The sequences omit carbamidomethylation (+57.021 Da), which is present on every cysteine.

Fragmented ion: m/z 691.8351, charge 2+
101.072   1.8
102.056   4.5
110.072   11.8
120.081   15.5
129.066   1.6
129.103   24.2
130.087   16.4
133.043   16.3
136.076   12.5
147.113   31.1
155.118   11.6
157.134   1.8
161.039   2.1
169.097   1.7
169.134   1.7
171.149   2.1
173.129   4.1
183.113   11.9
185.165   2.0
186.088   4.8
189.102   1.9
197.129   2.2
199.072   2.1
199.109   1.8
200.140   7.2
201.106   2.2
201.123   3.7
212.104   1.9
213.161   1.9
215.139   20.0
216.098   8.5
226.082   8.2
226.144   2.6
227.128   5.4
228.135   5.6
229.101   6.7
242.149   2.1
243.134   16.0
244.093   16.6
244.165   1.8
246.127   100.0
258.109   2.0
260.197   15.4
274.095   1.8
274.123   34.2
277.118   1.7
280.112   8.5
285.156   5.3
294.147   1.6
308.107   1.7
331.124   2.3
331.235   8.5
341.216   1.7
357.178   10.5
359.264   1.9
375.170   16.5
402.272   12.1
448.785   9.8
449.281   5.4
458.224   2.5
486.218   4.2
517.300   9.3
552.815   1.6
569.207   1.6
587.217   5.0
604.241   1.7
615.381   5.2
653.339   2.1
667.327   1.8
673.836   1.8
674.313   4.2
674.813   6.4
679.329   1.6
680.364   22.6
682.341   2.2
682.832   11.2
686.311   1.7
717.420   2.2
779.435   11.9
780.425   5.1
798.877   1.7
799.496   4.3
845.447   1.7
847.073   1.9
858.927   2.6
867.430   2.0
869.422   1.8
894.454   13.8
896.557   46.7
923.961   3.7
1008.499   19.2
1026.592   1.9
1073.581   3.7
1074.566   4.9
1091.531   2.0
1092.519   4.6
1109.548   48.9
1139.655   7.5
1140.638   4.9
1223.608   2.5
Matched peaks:
129.103: y1-H2O
130.087: y1-NH3
133.043: a1
136.076: immonium Y
147.113: y1
197.129: int. LT-H2O
215.139: int. LT
216.098: int. TN
246.127: a2
258.109: int. DAA
260.197: y2
274.123: b2
331.124: int. TND
331.235: y3
375.170: b3
402.272: y4
517.300: y5
587.217: b5-NH3
604.241: b5
680.364: y6
682.832: precursor-H2O++
779.435: y7
894.454: y8
1008.499: y9
1091.531: y10-H2O
1092.519: y10-NH3
1109.548: y10
Peptide matches:
- CLTNDVYDAALK	high, 99%
Modified residues: only the fixed ones
Molecular formula: C59H95N15O21S
Intensity explained: 57%
From protein: Methylmalonyl-CoA mutase, mitochondrial (MMUT, P22033)
Taxon: Homo sapiens
Residues the ladder does not order: C1-L2

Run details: Organism(s): Homo sapiens. Recorded for this sample: method: Q Exactive, LC-MS/MS. The experiment used HCD for fragmentation.